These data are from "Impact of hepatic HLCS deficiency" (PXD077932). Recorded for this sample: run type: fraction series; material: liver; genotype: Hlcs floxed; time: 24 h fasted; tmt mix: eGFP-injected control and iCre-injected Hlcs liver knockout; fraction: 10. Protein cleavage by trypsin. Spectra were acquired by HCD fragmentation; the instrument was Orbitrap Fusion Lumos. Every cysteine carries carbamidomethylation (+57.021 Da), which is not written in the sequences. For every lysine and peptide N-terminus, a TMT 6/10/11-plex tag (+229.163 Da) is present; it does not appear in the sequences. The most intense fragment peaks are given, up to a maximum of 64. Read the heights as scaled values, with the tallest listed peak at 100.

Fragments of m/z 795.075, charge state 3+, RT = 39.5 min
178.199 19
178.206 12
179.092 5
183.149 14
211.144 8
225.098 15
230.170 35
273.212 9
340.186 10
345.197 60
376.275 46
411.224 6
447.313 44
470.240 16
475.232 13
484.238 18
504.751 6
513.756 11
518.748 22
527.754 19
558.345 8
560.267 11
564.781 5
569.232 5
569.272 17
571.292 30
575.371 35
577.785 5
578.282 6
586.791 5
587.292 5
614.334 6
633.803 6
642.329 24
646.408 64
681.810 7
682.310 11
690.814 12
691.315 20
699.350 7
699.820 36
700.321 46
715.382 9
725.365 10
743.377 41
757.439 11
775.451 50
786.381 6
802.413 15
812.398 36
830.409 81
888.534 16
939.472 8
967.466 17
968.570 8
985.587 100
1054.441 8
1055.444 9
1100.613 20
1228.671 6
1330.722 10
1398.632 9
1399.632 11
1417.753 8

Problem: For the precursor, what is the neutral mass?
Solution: It comes to 2382.203 Da, via (m/z − 1.00728) × 3.

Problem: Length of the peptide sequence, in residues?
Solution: A total of 18 residues.

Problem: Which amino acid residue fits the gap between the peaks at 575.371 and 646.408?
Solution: The gap comes to 71.037. The residue that fits is alanine (A), residue mass 71.037.

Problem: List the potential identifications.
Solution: DPEATSHSTQDPLEAQAK
Conf.: 0.99
Other possibilities: none found

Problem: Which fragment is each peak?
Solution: 183.149 = int PL-CO, 211.144 = int PL, 225.098 = int SH, 230.170 = cleaved tag, 340.186 = int PLE, 345.197 = b1, 376.275 = y1, 411.224 = int PLEA, 447.313 = y2, 475.232 = b7-H2O++, 484.238 = b7++, 518.748 = b8-H2O++, 527.754 = b8++, 558.345 = y3-NH3, 569.272 = b9-H2O++, 571.292 = b3, 575.371 = y3, 578.282 = b9++, 614.334 = a4, 642.329 = b4, 646.408 = y4, 690.814 = b11-H2O++, 691.315 = b11-H2O++ iso1, 699.820 = b11++, 700.321 = b11++ iso1, 715.382 = a5, 725.365 = b5-H2O, 743.377 = b5, 757.439 = y5-H2O, 775.451 = y5, 802.413 = a6, 812.398 = b6-H2O, 830.409 = b6, 888.534 = y6, 939.472 = a7, 967.466 = b7, 968.570 = y7-NH3, 985.587 = y7, 1100.613 = y8, 1228.671 = y9, 1398.632 = b11, 1399.632 = b11 iso1